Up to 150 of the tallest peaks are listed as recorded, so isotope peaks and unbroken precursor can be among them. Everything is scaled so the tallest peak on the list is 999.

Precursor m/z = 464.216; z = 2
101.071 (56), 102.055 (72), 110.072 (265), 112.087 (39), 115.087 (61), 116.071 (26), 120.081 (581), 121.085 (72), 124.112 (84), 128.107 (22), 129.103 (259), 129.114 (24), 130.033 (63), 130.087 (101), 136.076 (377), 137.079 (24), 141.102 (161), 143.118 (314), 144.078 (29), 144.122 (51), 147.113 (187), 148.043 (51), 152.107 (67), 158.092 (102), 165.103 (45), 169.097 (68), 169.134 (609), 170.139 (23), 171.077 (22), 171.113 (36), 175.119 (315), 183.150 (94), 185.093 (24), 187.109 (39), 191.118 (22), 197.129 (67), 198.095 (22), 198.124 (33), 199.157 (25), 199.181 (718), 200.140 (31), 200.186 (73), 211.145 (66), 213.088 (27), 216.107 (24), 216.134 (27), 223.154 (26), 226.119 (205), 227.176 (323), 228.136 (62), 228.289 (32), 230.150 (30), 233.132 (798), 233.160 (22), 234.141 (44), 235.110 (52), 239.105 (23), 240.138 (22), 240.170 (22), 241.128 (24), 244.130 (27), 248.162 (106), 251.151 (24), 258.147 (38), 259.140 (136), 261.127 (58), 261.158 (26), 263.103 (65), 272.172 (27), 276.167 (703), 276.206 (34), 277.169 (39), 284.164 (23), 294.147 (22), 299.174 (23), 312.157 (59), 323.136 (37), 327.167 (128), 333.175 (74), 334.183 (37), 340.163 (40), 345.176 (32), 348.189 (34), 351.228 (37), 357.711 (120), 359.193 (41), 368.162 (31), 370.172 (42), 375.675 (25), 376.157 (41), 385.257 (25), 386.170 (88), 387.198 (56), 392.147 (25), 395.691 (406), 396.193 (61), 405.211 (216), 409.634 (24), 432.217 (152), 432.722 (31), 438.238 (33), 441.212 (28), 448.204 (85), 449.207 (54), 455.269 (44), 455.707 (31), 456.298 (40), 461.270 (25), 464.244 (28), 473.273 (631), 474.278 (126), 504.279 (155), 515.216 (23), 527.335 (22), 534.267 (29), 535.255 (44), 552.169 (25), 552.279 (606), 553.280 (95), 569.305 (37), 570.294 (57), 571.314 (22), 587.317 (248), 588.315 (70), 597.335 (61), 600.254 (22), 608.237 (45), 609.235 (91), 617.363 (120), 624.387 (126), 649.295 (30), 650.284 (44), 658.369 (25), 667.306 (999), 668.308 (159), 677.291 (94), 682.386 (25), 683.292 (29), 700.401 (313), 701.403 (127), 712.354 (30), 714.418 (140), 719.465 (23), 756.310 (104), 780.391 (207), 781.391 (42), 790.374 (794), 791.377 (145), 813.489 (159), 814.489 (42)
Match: M[Oxidation]IDFETR
P(correct): 99%
Molecular formula: C39H62N10O14S
Matched intensity: 35%
Bond coverage: 6 of 6
Source protein: N-acetylneuraminate lyase (A0A8R2AJ50)
Protein's organism: Bombyx mori
Order not fixed by the main ion series: none
Assignments:
y1 175.119
y2 276.167
y3 405.211
y4 552.279
y5 667.306
y6 780.391
b2 261.127
b3 376.157
y1-NH3 158.092
y2-NH3 259.140
y3-H2O 387.198
y4-H2O 534.267
y4-NH3 535.255
y5-H2O 649.295
y5-NH3 650.284
b2-CH4SO 197.129
b3-CH4SO 312.157
a2 233.132
p-CH4SO²⁺ 432.217
p-NH3²⁺ 455.707
int DFE 392.147
imm(E) 102.055
imm(R-NH3) 112.087
imm(F) 120.081
imm(R) 129.114
imm(F) isotope 121.085
y2 isotope 277.169
p-CH4SO²⁺ isotope 432.722
y4 isotope 553.280
y5 isotope 668.308
y6 isotope 781.391
Probable second peptide in the scan: ILINPQTK/2 at m/z 463.79, with y1 147.113, b2 227.176, y2 248.162, y4 473.273, y5 587.317, y6 700.401, y7 813.489

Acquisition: Organism: Bombyx mori. The sample: material: whole animal; time: pupa, day 3 post-pupation; stage: pupa. The enzyme used for digestion was trypsin. Fragmentation: HCD; instrument: Orbitrap Exploris 480.